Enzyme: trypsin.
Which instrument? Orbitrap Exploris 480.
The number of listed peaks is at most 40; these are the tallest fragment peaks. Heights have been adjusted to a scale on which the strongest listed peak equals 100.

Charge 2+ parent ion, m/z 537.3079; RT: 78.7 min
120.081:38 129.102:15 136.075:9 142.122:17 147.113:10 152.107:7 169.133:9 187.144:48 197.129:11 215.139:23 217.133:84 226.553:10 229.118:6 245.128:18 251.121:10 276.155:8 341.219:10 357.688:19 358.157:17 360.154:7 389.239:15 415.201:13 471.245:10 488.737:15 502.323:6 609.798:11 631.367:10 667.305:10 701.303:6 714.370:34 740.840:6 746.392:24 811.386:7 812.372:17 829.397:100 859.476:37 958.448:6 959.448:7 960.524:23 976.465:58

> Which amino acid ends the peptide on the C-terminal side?
Lysine, K.

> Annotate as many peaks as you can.
147.11 = y1, 276.16 = y2, 389.24 = y3, 502.32 = y4, 631.37 = y5, 746.39 = y6, 859.48 = y7, 960.52 = y8, 215.14 = b2, 129.10 = y1-18, 197.13 = b2-18, 187.14 = a2, 471.25 = int. LDEI

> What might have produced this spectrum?
1. LTLDEILEK, probability 99%

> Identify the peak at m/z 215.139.
Peak at m/z 215.139, assigned b2: the first 2 residues (LT), charge 1+.

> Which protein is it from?
Tetratricopeptide repeat protein (Ferpe_0241, H9UA47), residues 26 to 34.

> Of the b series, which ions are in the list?
b2.

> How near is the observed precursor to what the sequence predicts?
theoretical_mz=537.3081; error=-0.3 ppm.